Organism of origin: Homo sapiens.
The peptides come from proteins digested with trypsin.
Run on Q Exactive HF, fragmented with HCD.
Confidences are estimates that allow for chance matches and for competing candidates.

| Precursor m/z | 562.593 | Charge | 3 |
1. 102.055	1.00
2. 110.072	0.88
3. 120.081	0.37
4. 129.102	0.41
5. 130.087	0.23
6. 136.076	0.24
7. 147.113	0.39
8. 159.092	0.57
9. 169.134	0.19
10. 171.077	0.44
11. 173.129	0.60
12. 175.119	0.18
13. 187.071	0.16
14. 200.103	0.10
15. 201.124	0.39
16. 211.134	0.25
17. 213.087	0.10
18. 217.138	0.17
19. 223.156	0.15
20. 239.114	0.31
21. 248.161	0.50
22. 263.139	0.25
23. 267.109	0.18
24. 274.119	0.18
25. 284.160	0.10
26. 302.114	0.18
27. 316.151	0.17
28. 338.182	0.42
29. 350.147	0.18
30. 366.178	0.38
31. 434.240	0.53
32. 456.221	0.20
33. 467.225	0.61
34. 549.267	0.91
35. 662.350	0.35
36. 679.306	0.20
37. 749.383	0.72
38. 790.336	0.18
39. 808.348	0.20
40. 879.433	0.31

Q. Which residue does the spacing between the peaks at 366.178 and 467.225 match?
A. The residue mass of threonine (T) is 101.048, which matches the gap of 101.047.

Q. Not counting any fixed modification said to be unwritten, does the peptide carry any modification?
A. No, there is none to report.

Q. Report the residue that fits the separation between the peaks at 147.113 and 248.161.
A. Subtraction gives 101.048, which matches the residue mass of threonine (T) (101.048).

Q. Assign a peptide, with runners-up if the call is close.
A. VEHTPDEESIDWTK, probability 99%

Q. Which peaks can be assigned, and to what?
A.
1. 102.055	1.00 [imm. E]
2. 110.072	0.88 [imm. H]
3. 120.081	0.37 [?]
4. 129.102	0.41 [y1-H2O]
5. 130.087	0.23 [y1-NH3]
6. 136.076	0.24 [?]
7. 147.113	0.39 [y1]
8. 159.092	0.57 [imm. W]
9. 169.134	0.19 [?]
10. 171.077	0.44 [?]
11. 173.129	0.60 [?]
12. 175.119	0.18 [?]
13. 187.071	0.16 [?]
14. 200.103	0.10 [?]
15. 201.124	0.39 [a2]
16. 211.134	0.25 [?]
17. 213.087	0.10 [internal PD]
18. 217.138	0.17 [?]
19. 223.156	0.15 [?]
20. 239.114	0.31 [internal HT]
21. 248.161	0.50 [y2]
22. 263.139	0.25 [?]
23. 267.109	0.18 [internal EH]
24. 274.119	0.18 [internal DW-CO]
25. 284.160	0.10 [?]
26. 302.114	0.18 [internal DW]
27. 316.151	0.17 [internal SID]
28. 338.182	0.42 [a3]
29. 350.147	0.18 [?]
30. 366.178	0.38 [b3]
31. 434.240	0.53 [y3]
32. 456.221	0.20 [?]
33. 467.225	0.61 [b4]
34. 549.267	0.91 [y4]
35. 662.350	0.35 [y5]
36. 679.306	0.20 [b6]
37. 749.383	0.72 [y6]
38. 790.336	0.18 [b7-H2O]
39. 808.348	0.20 [b7]
40. 879.433	0.31 [?]

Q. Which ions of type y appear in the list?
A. y1, y2, y3, y4, y5 and y6.

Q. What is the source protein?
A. Vesicular integral-membrane protein VIP36 (LMAN2, Q12907), residues 278 to 291.

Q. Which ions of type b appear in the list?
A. b3, b4, b6 and b7.